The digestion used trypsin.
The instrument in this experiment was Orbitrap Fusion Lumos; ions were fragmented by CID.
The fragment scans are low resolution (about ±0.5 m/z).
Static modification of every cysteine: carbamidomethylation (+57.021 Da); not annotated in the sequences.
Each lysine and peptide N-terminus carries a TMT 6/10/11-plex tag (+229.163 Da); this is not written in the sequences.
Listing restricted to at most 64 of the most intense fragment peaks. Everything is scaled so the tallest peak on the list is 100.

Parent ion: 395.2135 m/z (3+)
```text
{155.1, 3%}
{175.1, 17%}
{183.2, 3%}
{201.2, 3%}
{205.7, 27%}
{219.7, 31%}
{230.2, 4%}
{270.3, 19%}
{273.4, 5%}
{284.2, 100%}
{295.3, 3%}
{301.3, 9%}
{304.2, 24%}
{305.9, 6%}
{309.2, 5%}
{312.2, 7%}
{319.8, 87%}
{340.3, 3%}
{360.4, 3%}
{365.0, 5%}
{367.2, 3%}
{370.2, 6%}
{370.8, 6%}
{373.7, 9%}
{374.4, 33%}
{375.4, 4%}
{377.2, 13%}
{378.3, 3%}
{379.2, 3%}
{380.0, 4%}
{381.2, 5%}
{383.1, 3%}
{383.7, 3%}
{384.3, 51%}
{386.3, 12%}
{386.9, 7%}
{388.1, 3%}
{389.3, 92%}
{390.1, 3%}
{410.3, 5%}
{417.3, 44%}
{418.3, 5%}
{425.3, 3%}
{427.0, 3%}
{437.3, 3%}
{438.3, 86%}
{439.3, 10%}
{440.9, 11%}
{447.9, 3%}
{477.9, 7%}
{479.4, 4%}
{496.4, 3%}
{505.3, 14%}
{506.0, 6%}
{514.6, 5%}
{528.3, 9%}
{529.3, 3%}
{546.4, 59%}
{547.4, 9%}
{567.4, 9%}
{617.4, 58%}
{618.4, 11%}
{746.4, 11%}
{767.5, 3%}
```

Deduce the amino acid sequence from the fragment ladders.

For the precursor at m/z 395.2135 in charge state 3+, the neutral mass is 1182.619 Da.

y series, read from the C-terminus, beginning at water plus a proton (19.018):
y1 175.1: +156.1 = R
y2 304.2: +129.1 = E
y3 417.3: +113.1 = L/I
y4 546.4: +129.1 = E
y5 617.4: +71.0 = A
y6 746.4: +129.0 = E
Remaining mass between the last y ion and MH+: 437.2 = a gap that could be A + H, after taking off the terminal +229.16

Here is the b series, read from the N-terminus and starting from a proton (1.007):
b1 301.3: +300.3 = A with the terminal +229.16
b2 438.3: +137.0 = H
b3 567.4: +129.1 = E
b5 767.5: +200.1 = a gap that could be A + E, or L/I + S, or T + V
Gap from the last b ion to MH+ - H2O: 398.1 = an unresolved gap

We match the spectrum to AHEAELER, calculated mass 1182.620 Da. The steps do not tell L from I, so the letters chosen there are not shown by the ladders.

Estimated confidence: confident, 99%
Peak labels:
mz,ion
175.1,y1
219.7,b2 2+
284.2,b3 2+
301.3,b1
304.2,y2
309.2,y5 2+
319.8,b4 2+
373.7,y6 2+
384.3,b5 2+
389.3,p-H2O 3+
410.3,a2
417.3,y3
418.3,y3 isotope
438.3,b2
439.3,b2 isotope
440.9,b6 2+
505.3,b7 2+
528.3,y4-H2O
546.4,y4
547.4,y4 isotope
567.4,b3
617.4,y5
618.4,y5 isotope
746.4,y6
767.5,b5